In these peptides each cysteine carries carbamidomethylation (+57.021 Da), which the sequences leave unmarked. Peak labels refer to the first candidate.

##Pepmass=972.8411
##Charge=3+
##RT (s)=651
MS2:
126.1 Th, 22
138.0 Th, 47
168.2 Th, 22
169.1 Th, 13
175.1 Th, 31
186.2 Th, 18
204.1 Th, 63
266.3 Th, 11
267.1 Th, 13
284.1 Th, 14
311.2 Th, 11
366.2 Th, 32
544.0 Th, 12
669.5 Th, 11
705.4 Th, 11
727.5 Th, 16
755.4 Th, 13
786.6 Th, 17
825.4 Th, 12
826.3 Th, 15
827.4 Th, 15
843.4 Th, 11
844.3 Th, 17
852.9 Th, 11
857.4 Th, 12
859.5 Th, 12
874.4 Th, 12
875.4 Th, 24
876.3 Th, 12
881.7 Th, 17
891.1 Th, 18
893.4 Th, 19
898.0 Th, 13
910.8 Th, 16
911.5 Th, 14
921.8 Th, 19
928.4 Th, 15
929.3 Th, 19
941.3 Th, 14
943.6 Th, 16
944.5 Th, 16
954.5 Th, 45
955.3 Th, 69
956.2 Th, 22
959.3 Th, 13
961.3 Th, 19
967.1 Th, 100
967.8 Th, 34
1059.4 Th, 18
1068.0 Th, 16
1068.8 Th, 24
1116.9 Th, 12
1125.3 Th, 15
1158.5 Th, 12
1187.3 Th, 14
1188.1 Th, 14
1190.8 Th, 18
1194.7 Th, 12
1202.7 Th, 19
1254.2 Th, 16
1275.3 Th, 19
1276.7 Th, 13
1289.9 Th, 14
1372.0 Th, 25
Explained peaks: 175.1 y1 +R; 891.1 y16++; 955.3 y17++ +E; 1068.0 y19++ +PK; 1125.3 y20++ +N; 1254.2 y22++ +EE; 1289.9 y23++ +A; 893.4 y24+++ +V; 852.9 b17++; 1187.3 b23++; 1372.0 b26++ +VNR; 1194.7 y10-H2O; 967.1 p-H2O+++
Assignment: APAVAEENPKESKPQAGTARPQDVNRR
Assignment confidence: very likely
Modified residues: none
Calculated monoisotopic mass: 2915.4962 Da
Mass error: +1.8 ppm
Share of listed intensity explained: 28%
Backbone bonds with an ion: 10 of 26
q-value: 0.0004
Protein's organism: Homo sapiens
Order not shown by the fragments: A1-A3, P9-K10, S12-G17, T18-D23, V24-R26

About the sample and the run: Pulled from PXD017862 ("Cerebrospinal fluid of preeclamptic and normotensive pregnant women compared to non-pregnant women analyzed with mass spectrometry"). Organism: Homo sapiens. Protease: trypsin. Instrument: Orbitrap Fusion Lumos. The fragment scans are low resolution (about ±0.5 m/z).